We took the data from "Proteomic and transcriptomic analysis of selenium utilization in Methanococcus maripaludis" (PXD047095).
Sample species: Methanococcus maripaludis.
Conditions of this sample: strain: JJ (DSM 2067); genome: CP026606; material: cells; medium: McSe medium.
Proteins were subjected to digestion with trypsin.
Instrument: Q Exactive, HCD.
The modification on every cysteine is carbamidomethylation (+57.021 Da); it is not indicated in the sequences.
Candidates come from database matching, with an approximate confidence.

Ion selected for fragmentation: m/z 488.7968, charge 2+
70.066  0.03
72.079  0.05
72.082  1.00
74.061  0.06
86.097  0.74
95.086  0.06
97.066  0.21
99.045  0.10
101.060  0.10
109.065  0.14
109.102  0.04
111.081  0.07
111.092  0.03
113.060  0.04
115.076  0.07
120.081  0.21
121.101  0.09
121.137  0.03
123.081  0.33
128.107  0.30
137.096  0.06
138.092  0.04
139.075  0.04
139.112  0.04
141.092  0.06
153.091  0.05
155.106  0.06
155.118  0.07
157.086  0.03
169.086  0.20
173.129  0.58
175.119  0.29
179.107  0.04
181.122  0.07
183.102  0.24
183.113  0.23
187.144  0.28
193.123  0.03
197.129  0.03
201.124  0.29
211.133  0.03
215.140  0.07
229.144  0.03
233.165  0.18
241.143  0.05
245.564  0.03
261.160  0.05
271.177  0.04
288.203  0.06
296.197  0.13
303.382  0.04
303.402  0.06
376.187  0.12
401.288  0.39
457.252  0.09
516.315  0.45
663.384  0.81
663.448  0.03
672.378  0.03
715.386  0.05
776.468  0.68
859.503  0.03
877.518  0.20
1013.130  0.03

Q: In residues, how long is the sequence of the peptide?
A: The peptide has 8 residues.

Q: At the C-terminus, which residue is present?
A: Residue: arginine (R).

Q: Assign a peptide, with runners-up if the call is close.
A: VTLFDLLR
Certainty: firm

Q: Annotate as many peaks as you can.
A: 72.082: imm. V, 663.384: y5+, 86.097: imm. L/I, 776.468: y6+, 173.129: a2+, 516.315: y4+, 401.288: y3+, 201.124: b2+, 175.119: y1+, 187.144: internal-TL-CO, 183.113: b2-H2O+, 120.081: imm. F, 877.518: y7+, 233.165: internal-LF-CO, 296.197: b3-H2O+, 376.187: internal-LFD, 215.140: internal-TL, 288.203: y2+, 74.061: imm. T, 261.160: internal-LF, 271.177: y2-NH3+, 859.503: y7-H2O+, 197.129: internal-TL-H2O